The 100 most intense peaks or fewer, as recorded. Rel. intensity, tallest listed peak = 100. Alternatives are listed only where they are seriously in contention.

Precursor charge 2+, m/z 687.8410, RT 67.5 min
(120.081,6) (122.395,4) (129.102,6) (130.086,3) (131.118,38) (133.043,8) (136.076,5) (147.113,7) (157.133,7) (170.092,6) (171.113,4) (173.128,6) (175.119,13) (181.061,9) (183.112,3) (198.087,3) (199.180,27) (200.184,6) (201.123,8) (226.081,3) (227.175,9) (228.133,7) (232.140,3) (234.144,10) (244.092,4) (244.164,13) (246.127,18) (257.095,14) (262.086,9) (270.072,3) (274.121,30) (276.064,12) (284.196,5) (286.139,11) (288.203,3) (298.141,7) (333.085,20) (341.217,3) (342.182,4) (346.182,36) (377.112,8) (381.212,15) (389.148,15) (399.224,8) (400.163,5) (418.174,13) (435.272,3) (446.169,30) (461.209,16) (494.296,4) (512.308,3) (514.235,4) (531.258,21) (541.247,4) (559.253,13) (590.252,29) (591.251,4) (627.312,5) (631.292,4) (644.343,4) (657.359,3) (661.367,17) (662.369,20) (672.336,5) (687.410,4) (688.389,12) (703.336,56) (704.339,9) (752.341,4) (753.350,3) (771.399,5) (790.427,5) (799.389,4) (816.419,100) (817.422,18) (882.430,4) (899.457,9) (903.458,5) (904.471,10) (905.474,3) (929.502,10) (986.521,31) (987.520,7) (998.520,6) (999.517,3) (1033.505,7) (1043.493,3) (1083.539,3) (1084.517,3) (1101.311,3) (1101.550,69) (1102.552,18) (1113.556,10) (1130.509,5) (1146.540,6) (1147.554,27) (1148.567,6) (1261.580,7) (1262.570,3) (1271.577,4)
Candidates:
- LC(cam)DGILLEDGNR | very high, 99%
Modifications: carbamidomethylation on C2 | Cleavages seen: 10 of 11 | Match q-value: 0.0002 | Measured neutral mass: 1373.667 Da | Order not shown by the fragments: G10-N11
Peak labels: 175.119 is y(1) | 346.182 is y(3) | 461.209 is y(4) | 590.252 is y(5) | 703.336 is y(6) | 816.419 is y(7) | 929.502 is y(8) | 986.521 is y(9) | 1101.550 is y(10) | 1261.580 is y(11) | 631.292 is y(11)(2+) | 274.121 is b(2) | 389.148 is b(3) | 446.169 is b(4) | 559.253 is b(5) | 672.336 is b(6) | 799.389 is y(7)-NH3 | 1083.539 is y(10)-H2O | 1084.517 is y(10)-NH3 | 541.247 is b(5)-H2O | 246.127 is a(2) | 418.174 is a(4) | 531.258 is a(5) | 644.343 is a(6) | 171.113 is internal GI | 199.180 is internal IL-CO | 227.175 is internal IL | 276.064 is internal C(cam)D | 284.196 is internal GIL | 286.139 is internal DGI | 333.085 is internal C(cam)DG | 399.224 is internal DGIL | 133.043 is immonium C(cam) | 200.184 is internal IL-CO 13C | 591.251 is y(5) 13C | 704.339 is y(6) 13C | 817.422 is y(7) 13C | 987.520 is y(9) 13C | 1102.552 is y(10) 13C
Another precursor seems to contribute: NM(ox)DVQNYIFSK/2 at m/z 687.82, with 147.113 is y(1) | 234.144 is y(2) | 262.086 is b(2) | 377.112 is b(3) | 381.212 is y(3) | 494.296 is y(4) | 657.359 is y(5) | 771.399 is y(6) | 899.457 is y(7) | 1113.556 is y(9)

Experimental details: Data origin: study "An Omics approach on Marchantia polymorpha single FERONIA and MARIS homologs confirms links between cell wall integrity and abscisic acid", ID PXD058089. Sample origin: Marchantia polymorpha. Conditions of this sample: run type: fraction series; material: thallus with rhizoids; pooled conditions: Tak-1, Tak-2, Mpfer-1, Mpmri-1; extract: strong cation exchange fractionation; fraction: SCX fraction 5. Digest: trypsin. Fragmentation was carried out by HCD, with Q Exactive Plus as the instrument.